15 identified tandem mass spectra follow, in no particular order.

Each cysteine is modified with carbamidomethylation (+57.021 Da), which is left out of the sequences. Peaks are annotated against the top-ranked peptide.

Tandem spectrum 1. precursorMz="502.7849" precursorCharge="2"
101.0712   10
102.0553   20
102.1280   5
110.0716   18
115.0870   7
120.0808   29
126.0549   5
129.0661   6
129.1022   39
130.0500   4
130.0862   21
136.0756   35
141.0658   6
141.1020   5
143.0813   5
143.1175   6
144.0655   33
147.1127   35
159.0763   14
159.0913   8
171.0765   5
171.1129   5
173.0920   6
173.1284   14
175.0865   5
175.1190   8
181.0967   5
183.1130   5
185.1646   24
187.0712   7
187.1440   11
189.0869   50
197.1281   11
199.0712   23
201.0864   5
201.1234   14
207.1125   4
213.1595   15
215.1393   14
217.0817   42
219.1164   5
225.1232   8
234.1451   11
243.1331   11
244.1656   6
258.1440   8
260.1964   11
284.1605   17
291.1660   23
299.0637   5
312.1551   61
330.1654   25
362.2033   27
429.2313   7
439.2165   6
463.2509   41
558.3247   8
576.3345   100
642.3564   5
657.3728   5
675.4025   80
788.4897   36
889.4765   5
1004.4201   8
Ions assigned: 147.1127 -> y1 +K, 234.1451 -> y2 +S, 291.1660 -> y3 +G, 362.2033 -> y4 +A, 463.2509 -> y5 +T, 576.3345 -> y6 +L, 675.4025 -> y7 +V, 788.4897 -> y8 +L, 217.0817 -> b2 +DT, 330.1654 -> b3 +L, 429.2313 -> b4 +V, 129.1022 -> y1-18, 130.0862 -> y1-17, 558.3247 -> y6-18, 199.0712 -> b2-18, 312.1551 -> b3-18, 189.0869 -> a2, 101.0712 -> AG-28 internal, 129.0661 -> AG internal, 173.0920 -> TA internal, 185.1646 -> LV-28 internal, 187.1440 -> TL-28 internal, 197.1281 -> TL-18 internal, 213.1595 -> LV internal, 215.1393 -> TL internal
Peptide: DTLVLTAGSK (confidence 0.99)
Chemical formula: C43H77N11O16 | Stretches of unproven order: D1-T2

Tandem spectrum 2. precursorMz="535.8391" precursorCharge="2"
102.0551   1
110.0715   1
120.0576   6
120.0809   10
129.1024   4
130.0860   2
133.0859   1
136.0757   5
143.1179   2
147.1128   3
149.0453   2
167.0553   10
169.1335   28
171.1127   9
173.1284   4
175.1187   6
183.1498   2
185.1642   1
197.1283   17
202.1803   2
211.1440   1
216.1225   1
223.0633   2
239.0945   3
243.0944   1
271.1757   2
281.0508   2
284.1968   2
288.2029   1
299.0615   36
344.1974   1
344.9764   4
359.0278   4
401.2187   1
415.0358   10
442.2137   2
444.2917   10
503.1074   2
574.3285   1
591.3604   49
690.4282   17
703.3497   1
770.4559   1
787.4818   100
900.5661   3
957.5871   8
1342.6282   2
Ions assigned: 175.1187 -> y1 +R, 288.2029 -> y2 +L, 444.2917 -> y4 +GV, 591.3604 -> y5 +F, 690.4282 -> y6 +V, 787.4818 -> y7 +P, 900.5661 -> y8 +L, 957.5871 -> y9 +G, 171.1127 -> b2 +LG, 284.1968 -> b3 +L, 271.1757 -> y2-17, 574.3285 -> y5-17, 770.4559 -> y7-17, 143.1179 -> a2, 169.1335 -> PV-28 internal, 183.1498 -> LP-28 internal, 197.1283 -> PV internal, 211.1440 -> LP internal, 344.1974 -> PVF internal, 401.2187 -> PVFG internal, 120.0809 -> imm(F)
Peptide: LGLPVFGVLR (confidence 0.99)
Chemical formula: C52H87N13O11 | Stretches of unproven order: G7-V8

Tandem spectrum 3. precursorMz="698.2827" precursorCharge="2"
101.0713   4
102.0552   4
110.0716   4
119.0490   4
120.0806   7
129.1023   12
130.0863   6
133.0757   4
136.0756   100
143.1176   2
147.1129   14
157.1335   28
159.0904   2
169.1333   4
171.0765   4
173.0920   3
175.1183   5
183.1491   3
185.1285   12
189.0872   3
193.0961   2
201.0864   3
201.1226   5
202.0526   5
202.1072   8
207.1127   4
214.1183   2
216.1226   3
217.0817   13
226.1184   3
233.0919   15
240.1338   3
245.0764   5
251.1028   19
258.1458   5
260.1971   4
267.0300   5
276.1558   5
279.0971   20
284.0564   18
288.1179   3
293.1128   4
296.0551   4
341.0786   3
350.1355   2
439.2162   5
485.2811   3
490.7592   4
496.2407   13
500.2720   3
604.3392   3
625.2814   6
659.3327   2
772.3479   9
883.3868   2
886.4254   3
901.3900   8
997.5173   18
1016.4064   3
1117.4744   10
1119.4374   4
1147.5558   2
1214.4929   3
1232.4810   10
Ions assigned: 147.1129 -> y1 +K, 276.1558 -> y2 +E, 439.2162 -> y3 +Y, 496.2407 -> y4 +G, 625.2814 -> y5 +E, 772.3479 -> y6 +F, 901.3900 -> y7 +E, 1016.4064 -> y8 +D, 1117.4744 -> y9 +T, 1232.4810 -> y10 +D, 279.0971 -> b2 +YD, 129.1023 -> y1-18, 130.0863 -> y1-17, 258.1458 -> y2-18, 883.3868 -> y7-18, 1214.4929 -> y10-18, 251.1028 -> a2, 189.0872 -> DT-28 internal, 217.0817 -> DT internal, 245.0764 -> DE internal, 293.1128 -> YE internal, 350.1355 -> EGY internal, 102.0552 -> imm(E), 120.0806 -> imm(F), 136.0756 -> imm(Y)
Peptide: YDTDEFEGYEK (confidence 0.99)
Chemical formula: C62H82N12O25 | Stretches of unproven order: none

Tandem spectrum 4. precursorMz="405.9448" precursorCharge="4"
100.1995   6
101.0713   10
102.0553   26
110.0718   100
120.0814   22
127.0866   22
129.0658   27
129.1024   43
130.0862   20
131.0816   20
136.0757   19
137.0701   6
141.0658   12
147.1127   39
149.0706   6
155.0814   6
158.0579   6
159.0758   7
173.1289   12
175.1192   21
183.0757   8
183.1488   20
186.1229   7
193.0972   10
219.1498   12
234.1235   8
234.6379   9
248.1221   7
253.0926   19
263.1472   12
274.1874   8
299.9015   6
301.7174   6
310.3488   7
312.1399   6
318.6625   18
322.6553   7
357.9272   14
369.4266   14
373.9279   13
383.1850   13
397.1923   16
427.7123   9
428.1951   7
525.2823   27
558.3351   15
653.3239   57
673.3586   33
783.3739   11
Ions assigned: 175.1192 -> y1 +R, 274.1874 -> y2 +V, 234.6379 -> y4^2+ +GH, 263.1472 -> y5^2+ +G, 783.3739 -> y7 +EE, 427.7123 -> y8^2+ +A, 428.1951 -> y12^3+, 373.9279 -> y14^4+ +PI, 129.0658 -> b2 +AG, 318.6625 -> y6-18^2+, 383.1850 -> y7-18^2+, 101.0713 -> a2, 102.0553 -> imm(E), 110.0718 -> imm(H)
Peptide: AGPIM[+15.9949]HGSAEEGGHVR (confidence 0.99)
Chemical formula: C66H105N23O23S | Stretches of unproven order: A1-G2, P3-I4, M5-S8, G13-H14

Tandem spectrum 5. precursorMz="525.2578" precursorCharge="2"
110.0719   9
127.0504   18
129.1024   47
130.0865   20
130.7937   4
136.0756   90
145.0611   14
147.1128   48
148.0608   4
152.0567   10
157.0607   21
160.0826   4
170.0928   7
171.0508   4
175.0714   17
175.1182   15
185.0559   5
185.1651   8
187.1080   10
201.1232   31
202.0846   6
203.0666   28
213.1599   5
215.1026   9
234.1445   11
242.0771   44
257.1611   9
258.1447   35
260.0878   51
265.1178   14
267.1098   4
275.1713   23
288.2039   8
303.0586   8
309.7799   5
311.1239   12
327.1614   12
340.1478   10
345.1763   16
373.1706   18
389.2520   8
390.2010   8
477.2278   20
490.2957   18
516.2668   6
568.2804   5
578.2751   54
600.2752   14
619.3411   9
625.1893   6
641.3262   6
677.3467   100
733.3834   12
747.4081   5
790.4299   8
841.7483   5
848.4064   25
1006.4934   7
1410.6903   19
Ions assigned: 147.1128 -> y1 +K, 275.1713 -> y2 +Q, 390.2010 -> y3 +D, 477.2278 -> y4 +S, 578.2751 -> y5 +T, 677.3467 -> y6 +V, 790.4299 -> y7 +I, 145.0611 -> b2 +GS, 260.0878 -> b3 +D, 373.1706 -> b4 +I, 129.1024 -> y1-18, 130.0865 -> y1-17, 257.1611 -> y2-18, 258.1447 -> y2-17, 127.0504 -> b2-18, 242.0771 -> b3-18, 345.1763 -> a4, 175.0714 -> SD-28 internal, 185.0559 -> SD-18 internal, 185.1651 -> IV-28 internal, 201.1232 -> VT internal, 203.0666 -> SD internal, 213.1599 -> IV internal
Peptide: GSDIVTSDQK (confidence 0.99)
Chemical formula: C42H72N12O19 | Stretches of unproven order: G1-S2

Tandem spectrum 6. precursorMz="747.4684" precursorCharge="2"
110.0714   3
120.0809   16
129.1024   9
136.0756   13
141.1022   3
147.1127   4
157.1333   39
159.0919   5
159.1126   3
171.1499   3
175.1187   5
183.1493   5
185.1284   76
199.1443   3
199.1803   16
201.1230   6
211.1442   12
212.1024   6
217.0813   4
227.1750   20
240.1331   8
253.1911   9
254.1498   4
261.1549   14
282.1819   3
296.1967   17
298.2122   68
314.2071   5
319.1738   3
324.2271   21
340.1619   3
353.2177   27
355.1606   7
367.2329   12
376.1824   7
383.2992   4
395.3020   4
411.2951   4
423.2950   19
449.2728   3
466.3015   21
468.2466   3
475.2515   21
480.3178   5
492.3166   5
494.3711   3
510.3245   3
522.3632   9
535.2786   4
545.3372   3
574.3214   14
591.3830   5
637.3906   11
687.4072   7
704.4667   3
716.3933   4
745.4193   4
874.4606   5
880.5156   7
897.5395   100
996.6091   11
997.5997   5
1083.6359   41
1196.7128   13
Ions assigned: 147.1127 -> y1 +K, 261.1549 -> y2 +N, 376.1824 -> y3 +D, 475.2515 -> y4 +V, 574.3214 -> y5 +V, 687.4072 -> y6 +L, 897.5395 -> y8 +PL, 449.2728 -> y8^2+, 996.6091 -> y9 +V, 1083.6359 -> y10 +S, 1196.7128 -> y11 +L, 185.1284 -> b2 +AI, 298.2122 -> b3 +L, 411.2951 -> b4 +L, 129.1024 -> y1-18, 880.5156 -> y8-17, 480.3178 -> b5-18, 157.1333 -> a2, 383.2992 -> a4, 171.1499 -> VV-28 internal, 183.1493 -> PL-28 internal, 199.1443 -> VV internal, 199.1803 -> IL-28 internal, 201.1230 -> LS internal, 211.1442 -> PL internal, 227.1750 -> IL internal, 296.1967 -> LLS-18 internal, 314.2071 -> LLS internal, 324.2271 -> PLL internal, 423.2950 -> VPLL internal, 522.3632 -> PLLVV internal, 637.3906 -> PLLVVD internal
Peptide: AILLSVPLLVVDNK (confidence 0.99)
Chemical formula: C70H124N16O19 | Stretches of unproven order: A1-I2, P7-L8

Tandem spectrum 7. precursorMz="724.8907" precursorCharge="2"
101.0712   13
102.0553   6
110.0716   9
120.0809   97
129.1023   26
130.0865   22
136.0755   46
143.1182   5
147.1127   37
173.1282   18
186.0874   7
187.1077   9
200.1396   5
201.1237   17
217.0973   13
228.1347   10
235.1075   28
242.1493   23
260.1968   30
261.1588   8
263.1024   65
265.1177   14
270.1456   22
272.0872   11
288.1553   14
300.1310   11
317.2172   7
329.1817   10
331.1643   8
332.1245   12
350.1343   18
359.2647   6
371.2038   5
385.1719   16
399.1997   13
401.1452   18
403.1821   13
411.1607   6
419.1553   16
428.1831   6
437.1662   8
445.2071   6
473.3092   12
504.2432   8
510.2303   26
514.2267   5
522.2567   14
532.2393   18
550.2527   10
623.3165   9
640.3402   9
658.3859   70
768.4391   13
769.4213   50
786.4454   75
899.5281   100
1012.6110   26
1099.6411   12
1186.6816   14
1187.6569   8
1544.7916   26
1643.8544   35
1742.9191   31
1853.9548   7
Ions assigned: 147.1127 -> y1 +K, 260.1968 -> y2 +I, 359.2647 -> y3 +V, 473.3092 -> y4 +N, 658.3859 -> y6 +GQ, 786.4454 -> y7 +Q, 899.5281 -> y8 +I, 1012.6110 -> y9 +L, 1099.6411 -> y10 +S, 1186.6816 -> y11 +S, 263.1024 -> b2 +FD, 350.1343 -> b3 +S, 437.1662 -> b4 +S, 550.2527 -> b5 +L, 129.1023 -> y1-18, 130.0865 -> y1-17, 769.4213 -> y7-17, 332.1245 -> b3-18, 419.1553 -> b4-18, 532.2393 -> b5-18, 235.1075 -> a2, 522.2567 -> a5, 173.1282 -> SL-28 internal, 186.0874 -> QG internal, 201.1237 -> SL internal, 242.1493 -> IQ internal, 270.1456 -> SSL-18 internal, 288.1553 -> SSL internal, 300.1310 -> GQN internal, 399.1997 -> GQNV internal, 403.1821 -> DSSL internal, 101.0712 -> imm(Q), 120.0809 -> imm(F)
Peptide: FDSSLIQGQNVIK (confidence 0.99)
Chemical formula: C64H105N17O21 | Stretches of unproven order: F1-D2, G8-Q9

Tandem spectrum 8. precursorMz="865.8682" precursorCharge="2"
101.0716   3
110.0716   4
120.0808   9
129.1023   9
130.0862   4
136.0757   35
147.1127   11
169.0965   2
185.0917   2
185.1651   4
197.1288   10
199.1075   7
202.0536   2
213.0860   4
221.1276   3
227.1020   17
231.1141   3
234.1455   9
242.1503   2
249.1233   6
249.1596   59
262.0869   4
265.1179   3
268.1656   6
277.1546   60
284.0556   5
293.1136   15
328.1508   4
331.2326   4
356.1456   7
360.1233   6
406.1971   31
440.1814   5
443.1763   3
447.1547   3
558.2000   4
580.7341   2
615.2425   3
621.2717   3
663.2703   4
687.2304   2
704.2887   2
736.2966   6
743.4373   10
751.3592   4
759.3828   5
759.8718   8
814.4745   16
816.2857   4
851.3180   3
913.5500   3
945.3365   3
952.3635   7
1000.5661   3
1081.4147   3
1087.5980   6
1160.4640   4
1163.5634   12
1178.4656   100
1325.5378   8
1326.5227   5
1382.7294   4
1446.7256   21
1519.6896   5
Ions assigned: 147.1127 -> y1 +K, 234.1455 -> y2 +S, 621.2717 -> y5 +EEE, 736.2966 -> y6 +D, 851.3180 -> y7 +D, 952.3635 -> y8 +T, 1081.4147 -> y9 +E, 1178.4656 -> y10 +P, 1325.5378 -> y11 +F, 663.2703 -> y11^2+, 277.1546 -> b2 +IY, 406.1971 -> b3 +E, 129.1023 -> y1-18, 130.0862 -> y1-17, 1160.4640 -> y10-18, 580.7341 -> y10-18^2+, 249.1596 -> a2, 199.1075 -> PE-28 internal, 227.1020 -> PE internal, 265.1179 -> YE-28 internal, 293.1136 -> YE internal, 328.1508 -> PET internal, 440.1814 -> YEF internal, 443.1763 -> PETD internal, 558.2000 -> PETDD internal, 120.0808 -> imm(F), 136.0757 -> imm(Y)
Peptide: IYEFPETDDEEESK (confidence 0.99)
Chemical formula: C75H107N15O32 | Stretches of unproven order: I1-Y2

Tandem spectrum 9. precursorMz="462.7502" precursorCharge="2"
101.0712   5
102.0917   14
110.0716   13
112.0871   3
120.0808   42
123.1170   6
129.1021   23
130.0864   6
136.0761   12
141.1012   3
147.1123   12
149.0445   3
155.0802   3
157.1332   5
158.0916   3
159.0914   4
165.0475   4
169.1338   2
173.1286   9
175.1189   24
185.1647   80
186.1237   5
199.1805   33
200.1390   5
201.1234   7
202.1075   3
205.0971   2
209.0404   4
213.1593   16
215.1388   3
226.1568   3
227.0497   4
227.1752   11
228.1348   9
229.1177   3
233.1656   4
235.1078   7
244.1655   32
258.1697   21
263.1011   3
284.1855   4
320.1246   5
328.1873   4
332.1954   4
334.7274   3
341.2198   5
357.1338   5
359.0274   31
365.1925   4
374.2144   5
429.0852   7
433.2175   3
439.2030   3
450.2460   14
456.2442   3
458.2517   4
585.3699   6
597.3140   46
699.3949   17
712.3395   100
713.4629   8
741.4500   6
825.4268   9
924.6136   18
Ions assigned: 175.1189 -> y1 +R, 450.2460 -> y4 +GFA, 597.3140 -> y5 +F, 712.3395 -> y6 +D, 825.4268 -> y7 +I, 213.1593 -> b2 +VI, 328.1873 -> b3 +D, 158.0916 -> y1-17, 433.2175 -> y4-17, 185.1647 -> a2, 201.1234 -> ID-28 internal, 205.0971 -> FG internal, 229.1177 -> ID internal, 235.1078 -> DF-28 internal, 263.1011 -> DF internal, 320.1246 -> DFG internal, 112.0871 -> imm(R-17), 120.0808 -> imm(F)
Peptide: VIDFGFAR (confidence 0.99)
Chemical formula: C44H65N11O11 | Stretches of unproven order: G5-A7

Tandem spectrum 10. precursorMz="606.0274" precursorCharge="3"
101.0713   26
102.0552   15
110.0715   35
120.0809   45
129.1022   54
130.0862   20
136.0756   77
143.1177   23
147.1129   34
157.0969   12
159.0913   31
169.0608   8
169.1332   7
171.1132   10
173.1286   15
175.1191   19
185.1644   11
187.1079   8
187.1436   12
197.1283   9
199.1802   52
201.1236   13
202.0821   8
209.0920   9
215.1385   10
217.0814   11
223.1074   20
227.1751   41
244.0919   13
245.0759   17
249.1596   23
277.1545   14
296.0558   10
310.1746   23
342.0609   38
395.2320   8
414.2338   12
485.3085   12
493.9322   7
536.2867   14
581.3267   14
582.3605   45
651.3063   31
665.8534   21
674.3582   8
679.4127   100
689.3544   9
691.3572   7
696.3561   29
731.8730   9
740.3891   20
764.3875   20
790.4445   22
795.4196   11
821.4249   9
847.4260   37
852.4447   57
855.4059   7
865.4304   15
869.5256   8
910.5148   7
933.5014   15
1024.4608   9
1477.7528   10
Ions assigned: 147.1129 -> y1 +K, 485.3085 -> y4 +PLQ, 582.3605 -> y5 +P, 679.4127 -> y6 +P, 227.1751 -> b2 +LL, 129.1022 -> y1-18, 130.0862 -> y1-17, 790.4445 -> y7-17, 199.1802 -> a2, 414.2338 -> LSNV internal, 101.0713 -> imm(Q)
Peptide: LLSNVLVNGVQPPPLQK (confidence 0.90)
Chemical formula: C83H142N22O23 | Stretches of unproven order: S3-Q11, P14-Q16

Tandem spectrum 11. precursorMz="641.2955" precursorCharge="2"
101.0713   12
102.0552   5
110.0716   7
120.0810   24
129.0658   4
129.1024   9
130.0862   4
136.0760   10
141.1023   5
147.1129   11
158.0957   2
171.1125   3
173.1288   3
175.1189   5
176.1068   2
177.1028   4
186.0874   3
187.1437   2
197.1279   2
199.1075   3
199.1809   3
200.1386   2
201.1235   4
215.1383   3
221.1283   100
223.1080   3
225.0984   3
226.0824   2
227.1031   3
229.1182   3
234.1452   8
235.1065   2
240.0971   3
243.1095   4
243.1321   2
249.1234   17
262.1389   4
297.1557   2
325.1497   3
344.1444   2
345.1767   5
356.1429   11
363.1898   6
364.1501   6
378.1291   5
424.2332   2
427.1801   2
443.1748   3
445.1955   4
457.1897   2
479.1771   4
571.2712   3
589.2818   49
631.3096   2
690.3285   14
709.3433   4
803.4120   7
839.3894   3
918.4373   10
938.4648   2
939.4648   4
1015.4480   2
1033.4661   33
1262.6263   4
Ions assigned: 147.1129 -> y1 +K, 234.1452 -> y2 +S, 363.1898 -> y3 +E, 589.2818 -> y5 +PE, 690.3285 -> y6 +T, 803.4120 -> y7 +L, 918.4373 -> y8 +D, 1033.4661 -> y9 +D, 249.1234 -> b2 +TF, 364.1501 -> b3 +D, 479.1771 -> b4 +D, 129.1024 -> y1-18, 130.0862 -> y1-17, 345.1767 -> y3-18, 571.2712 -> y5-18, 1015.4480 -> y9-18, 221.1283 -> a2, 171.1125 -> TP-28 internal, 187.1437 -> LT-28 internal, 197.1279 -> LT-18 internal, 199.1075 -> TP internal, 201.1235 -> DL-28 internal, 215.1383 -> LT internal, 227.1031 -> PE internal, 229.1182 -> DL internal, 344.1444 -> DDL internal, 356.1429 -> PEE internal, 378.1291 -> FDD internal, 443.1748 -> PEES internal, 445.1955 -> DDLT internal, 457.1897 -> TPEE internal, 102.0552 -> imm(E), 120.0810 -> imm(F)
Peptide: TFDDLTPEESK (confidence 0.99)
Chemical formula: C55H84N12O23 | Stretches of unproven order: T1-F2, P7-E8

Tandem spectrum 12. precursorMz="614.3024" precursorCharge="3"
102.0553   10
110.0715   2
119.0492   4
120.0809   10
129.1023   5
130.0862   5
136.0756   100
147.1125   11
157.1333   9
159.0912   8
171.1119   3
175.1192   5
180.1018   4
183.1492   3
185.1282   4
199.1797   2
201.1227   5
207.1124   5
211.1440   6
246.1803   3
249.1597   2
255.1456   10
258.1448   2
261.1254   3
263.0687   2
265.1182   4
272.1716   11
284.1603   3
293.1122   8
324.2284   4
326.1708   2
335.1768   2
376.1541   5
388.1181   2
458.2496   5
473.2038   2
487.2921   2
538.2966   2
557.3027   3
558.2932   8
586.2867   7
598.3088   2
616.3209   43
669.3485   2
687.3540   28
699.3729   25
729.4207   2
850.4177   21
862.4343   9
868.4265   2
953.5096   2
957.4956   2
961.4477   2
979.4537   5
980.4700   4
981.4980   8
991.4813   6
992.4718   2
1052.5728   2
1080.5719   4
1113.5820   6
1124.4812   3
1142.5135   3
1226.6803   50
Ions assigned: 175.1192 -> y1 +R, 272.1716 -> y2 +P, 458.2496 -> y3 +W, 616.3209 -> y5 +GT, 687.3540 -> y6 +A, 850.4177 -> y7 +Y, 979.4537 -> y8 +E, 1142.5135 -> y9 +Y, 261.1254 -> b2 +LM[+15.9949], 376.1541 -> b3 +D, 473.2038 -> b4 +P, 586.2867 -> b5 +L, 699.3729 -> b6 +L, 862.4343 -> b7 +Y, 991.4813 -> b8 +E, 255.1456 -> y2-17, 598.3088 -> y5-18, 669.3485 -> y6-18, 335.1768 -> y6-18^2+, 961.4477 -> y8-18, 558.2932 -> a5, 183.1492 -> PL-28 internal, 211.1440 -> PL internal, 263.0687 -> M[+15.9949]D internal, 265.1182 -> YE-28 internal, 293.1122 -> YE internal, 324.2284 -> PLL internal, 326.1708 -> DPL internal, 487.2921 -> PLLY internal, 102.0553 -> imm(E), 136.0756 -> imm(Y), 159.0912 -> imm(W)
Peptide: LM[+15.9949]DPLLYEYAGTWPR (confidence 0.99)
Chemical formula: C86H125N19O24S | Stretches of unproven order: L1-M2, G11-T12

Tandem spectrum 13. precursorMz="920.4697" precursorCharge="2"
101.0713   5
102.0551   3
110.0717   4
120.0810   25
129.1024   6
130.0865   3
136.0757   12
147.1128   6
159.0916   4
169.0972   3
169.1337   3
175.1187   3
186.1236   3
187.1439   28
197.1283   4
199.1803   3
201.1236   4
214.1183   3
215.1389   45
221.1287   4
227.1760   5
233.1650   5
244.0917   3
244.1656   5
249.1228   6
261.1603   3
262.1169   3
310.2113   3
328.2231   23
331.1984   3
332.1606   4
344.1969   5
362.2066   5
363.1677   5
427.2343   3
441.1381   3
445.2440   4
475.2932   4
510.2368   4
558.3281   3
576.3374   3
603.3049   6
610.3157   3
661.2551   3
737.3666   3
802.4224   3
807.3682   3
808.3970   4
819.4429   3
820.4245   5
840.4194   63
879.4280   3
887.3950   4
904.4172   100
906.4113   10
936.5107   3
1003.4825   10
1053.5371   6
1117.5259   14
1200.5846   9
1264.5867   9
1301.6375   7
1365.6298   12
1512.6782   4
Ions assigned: 147.1128 -> y1 +K, 244.1656 -> y2 +P, 331.1984 -> y3 +S, 603.3049 -> y6 +GNT, 807.3682 -> y8 +GM[+15.9949], 904.4172 -> y9 +P, 1003.4825 -> y10 +V, 1117.5259 -> y11 +N, 1264.5867 -> y12 +F, 1365.6298 -> y13 +T, 215.1389 -> b2 +TL, 328.2231 -> b3 +L, 475.2932 -> b4 +F, 576.3374 -> b5 +T, 936.5107 -> b8 +FNV, 129.1024 -> y1-18, 130.0865 -> y1-17, 840.4194 -> y9-64, 887.3950 -> y9-17, 1053.5371 -> y11-64, 1301.6375 -> y13-64, 197.1283 -> b2-18, 310.2113 -> b3-18, 558.3281 -> b5-18, 819.4429 -> b7-18, 820.4245 -> b7-17, 187.1439 -> a2, 186.1236 -> NV-28 internal, 199.1803 -> LL-28 internal, 214.1183 -> NV internal, 221.1287 -> FT-28 internal, 227.1760 -> LL internal, 233.1650 -> LF-28 internal, 249.1228 -> FT internal, 261.1603 -> LF internal, 262.1169 -> FN internal, 344.1969 -> LFT-18 internal, 362.2066 -> LFT internal, 363.1677 -> TFN internal, 510.2368 -> FTFN internal, 120.0810 -> imm(F)
Peptide: TLLFTFNVPGM[+15.9949]GNTSPK (confidence 0.99)
Chemical formula: C83H130N20O25S | Stretches of unproven order: T1-L2, G10-M11, G12-T14

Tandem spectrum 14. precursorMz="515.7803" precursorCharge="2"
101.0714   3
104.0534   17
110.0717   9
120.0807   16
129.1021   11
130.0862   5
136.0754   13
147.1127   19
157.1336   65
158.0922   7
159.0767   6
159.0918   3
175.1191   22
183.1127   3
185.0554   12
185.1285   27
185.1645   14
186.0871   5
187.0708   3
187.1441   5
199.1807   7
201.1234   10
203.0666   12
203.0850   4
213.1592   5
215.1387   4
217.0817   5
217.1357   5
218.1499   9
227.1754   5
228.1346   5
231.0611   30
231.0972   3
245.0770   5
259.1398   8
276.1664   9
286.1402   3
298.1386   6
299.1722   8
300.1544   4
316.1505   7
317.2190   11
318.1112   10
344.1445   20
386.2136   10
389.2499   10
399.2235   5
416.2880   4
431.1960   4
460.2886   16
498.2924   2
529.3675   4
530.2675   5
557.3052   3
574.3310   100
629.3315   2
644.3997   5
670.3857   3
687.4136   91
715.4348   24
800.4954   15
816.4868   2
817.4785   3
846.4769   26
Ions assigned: 175.1191 -> y1 +R, 276.1664 -> y2 +T, 389.2499 -> y3 +I, 460.2886 -> y4 +A, 574.3310 -> y5 +N, 687.4136 -> y6 +I, 800.4954 -> y7 +I, 231.0611 -> b2 +DD, 344.1445 -> b3 +I, 158.0922 -> y1-17, 259.1398 -> y2-17, 557.3052 -> y5-17, 670.3857 -> y6-17, 203.0666 -> a2, 316.1505 -> a3, 157.1336 -> AI-28 internal, 185.1285 -> AI internal, 186.0871 -> NA internal, 187.1441 -> IT-28 internal, 199.1807 -> II-28 internal, 215.1387 -> IT internal, 227.1754 -> II internal, 228.1346 -> IN internal, 299.1722 -> INA internal
Peptide: DDIINAITR (confidence 0.99)
Chemical formula: C43H75N13O16 | Stretches of unproven order: none

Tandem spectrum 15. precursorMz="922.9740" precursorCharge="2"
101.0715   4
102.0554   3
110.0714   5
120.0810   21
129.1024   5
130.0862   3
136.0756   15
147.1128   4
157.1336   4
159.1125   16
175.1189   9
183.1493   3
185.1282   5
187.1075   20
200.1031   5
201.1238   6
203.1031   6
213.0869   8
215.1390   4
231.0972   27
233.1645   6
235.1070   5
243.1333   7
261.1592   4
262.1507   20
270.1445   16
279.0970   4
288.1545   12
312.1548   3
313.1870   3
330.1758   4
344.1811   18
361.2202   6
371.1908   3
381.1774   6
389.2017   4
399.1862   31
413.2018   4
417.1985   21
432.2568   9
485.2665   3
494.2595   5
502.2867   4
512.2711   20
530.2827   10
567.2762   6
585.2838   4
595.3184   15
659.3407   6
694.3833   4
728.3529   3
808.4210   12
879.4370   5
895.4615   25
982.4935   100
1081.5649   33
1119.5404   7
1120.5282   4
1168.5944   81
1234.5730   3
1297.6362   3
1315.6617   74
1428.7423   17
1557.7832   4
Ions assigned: 175.1189 -> y1 +R, 262.1507 -> y2 +S, 361.2202 -> y3 +V, 432.2568 -> y4 +A, 595.3184 -> y5 +Y, 694.3833 -> y6 +V, 808.4210 -> y7 +N, 895.4615 -> y8 +S, 982.4935 -> y9 +S, 1081.5649 -> y10 +V, 1168.5944 -> y11 +S, 1315.6617 -> y12 +F, 1428.7423 -> y13 +L, 1557.7832 -> y14 +E, 187.1075 -> b2 +SV, 288.1545 -> b3 +T, 417.1985 -> b4 +E, 530.2827 -> b5 +L, 1297.6362 -> y12-18, 270.1445 -> b3-18, 399.1862 -> b4-18, 512.2711 -> b5-18, 659.3407 -> b6-18, 159.1125 -> a2, 389.2017 -> a4, 502.2867 -> a5, 201.1238 -> VT internal, 203.1031 -> TE-28 internal, 213.0869 -> TE-18 internal, 215.1390 -> EL-28 internal, 231.0972 -> TE internal, 233.1645 -> LF-28 internal, 235.1070 -> FS internal, 243.1333 -> EL internal, 261.1592 -> LF internal, 344.1811 -> TEL internal, 102.0554 -> imm(E), 120.0810 -> imm(F), 136.0756 -> imm(Y)
Peptide: SVTELFSVSSNVYAVSR (confidence 0.99)
Chemical formula: C81H129N21O28 | Stretches of unproven order: S1-V2

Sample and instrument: Source species: Danio rerio. 25 larval heads lysed in LYSE buffer with beads and sonication; iST kit (PreOmics) digestion; C18 nano-LC (Ultimate 3000 RSLCnano) on Q Exactive, HCD; MaxQuant label-free quantification. Proteolysis was carried out with trypsin. Acquisition instrument: Q Exactive. Fragment m/z values are singly charged equivalents where a charge could be assigned, and as recorded otherwise.